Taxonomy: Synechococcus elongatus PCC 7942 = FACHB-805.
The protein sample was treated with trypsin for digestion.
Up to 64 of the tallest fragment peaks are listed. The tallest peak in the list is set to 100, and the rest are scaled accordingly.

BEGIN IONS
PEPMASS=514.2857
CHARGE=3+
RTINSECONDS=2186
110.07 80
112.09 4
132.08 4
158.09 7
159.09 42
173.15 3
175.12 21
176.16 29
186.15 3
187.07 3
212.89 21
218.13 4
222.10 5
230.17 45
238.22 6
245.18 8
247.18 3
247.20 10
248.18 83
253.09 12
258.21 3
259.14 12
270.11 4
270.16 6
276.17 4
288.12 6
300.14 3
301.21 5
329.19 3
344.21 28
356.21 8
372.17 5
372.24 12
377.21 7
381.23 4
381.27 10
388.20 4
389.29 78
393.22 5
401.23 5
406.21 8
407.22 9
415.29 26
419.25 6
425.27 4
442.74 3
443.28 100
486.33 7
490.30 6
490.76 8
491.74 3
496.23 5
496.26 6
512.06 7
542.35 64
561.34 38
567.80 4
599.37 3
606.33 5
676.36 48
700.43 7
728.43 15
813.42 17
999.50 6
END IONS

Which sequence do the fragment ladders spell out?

Given a precursor m/z of 514.2857 and a charge of 3+, the neutral mass equals 1539.835 Da.

y ions in order from the C-terminus, measured from water plus a proton (19.018):
y1 175.12: +156.10 = R
y2 276.17: +101.05 = T
y4 490.30: +214.13 = a gap consistent with L/I + T
y5 561.34: +71.04 = A
y6 676.36: +115.02 = D
y7 813.42: +137.06 = H
y8 999.50: +186.08 = W
Intact peptide (MH+) less the final y ion: 541.34 = a gap, not read here

With a proton (1.007) as the starting point, the b ladder from the N-terminus reads:
b1 344.21: +343.20 = N with the terminal +229.16
b2 443.28: +99.07 = V
b3 542.35: +99.07 = V
b4 728.43: +186.08 = W

What the steps support is [TMT6plex]-NVVWHDA{214.13}TR; they leave the rest open.

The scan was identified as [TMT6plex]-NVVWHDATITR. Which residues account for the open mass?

214.13: TI, 214.132 by calculation
Calculated mass 1539.836 Da; observed 1539.835 Da.

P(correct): 0.99
Peak identities:
y1+	175.12
y2+	276.17
y4+	490.30
y5+	561.34
y6+	676.36
y7+	813.42
y7++	407.22
y8+	999.50
b1+	344.21
b2+	443.28
b3+	542.35
b4+	728.43
b6++	490.76
y1-NH3+	158.09
y2-NH3+	259.14
y8-NH3++	491.74
b2-H2O+	425.27
b8-H2O++	567.80
a2+	415.29
a4+	700.43
internal DA	187.07
internal HD	253.09
internal DAT-H2O	270.11
internal DAT	288.12
imm H	110.07
imm R-NH3	112.09
imm W	159.09
tag ion	230.17